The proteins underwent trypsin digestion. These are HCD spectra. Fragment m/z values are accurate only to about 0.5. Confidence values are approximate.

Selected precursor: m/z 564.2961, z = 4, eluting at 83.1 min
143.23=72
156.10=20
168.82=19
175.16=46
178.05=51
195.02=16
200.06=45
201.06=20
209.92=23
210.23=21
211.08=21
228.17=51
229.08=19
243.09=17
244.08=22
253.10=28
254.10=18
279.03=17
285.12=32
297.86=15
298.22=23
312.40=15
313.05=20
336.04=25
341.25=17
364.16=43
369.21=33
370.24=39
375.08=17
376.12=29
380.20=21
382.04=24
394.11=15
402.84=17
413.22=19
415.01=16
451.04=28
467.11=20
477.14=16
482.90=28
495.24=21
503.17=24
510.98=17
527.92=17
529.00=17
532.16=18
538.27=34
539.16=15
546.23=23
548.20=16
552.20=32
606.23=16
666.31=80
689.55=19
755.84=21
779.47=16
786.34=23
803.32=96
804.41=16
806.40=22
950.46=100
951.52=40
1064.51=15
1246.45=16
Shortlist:
1. [+57.0215]-LEDHLEGIINIFHQYSIR (prob. 0.25)
2. LEDH[+57.0215]LEGIINIFHQYSIR (prob. 0.15)
3. LEDHLE[+57.0215]GIINIFHQYSIR (prob. 0.10)
4. LED[+57.0215]HLEGIINIFHQYSIR (prob. 0.05)
5. other (prob. 0.45)
Localization is not certain.
Measured neutral mass: 2253.155 Da
Peak assignments under the best match: 143.23 a1, 175.16 y1, 375.08 y3, 415.01 b3, 482.90 b8^2, 538.27 y4, 552.20 b4, 666.31 y5, 803.32 y6, 804.41 y6 13C, 950.46 y7, 951.52 y7 13C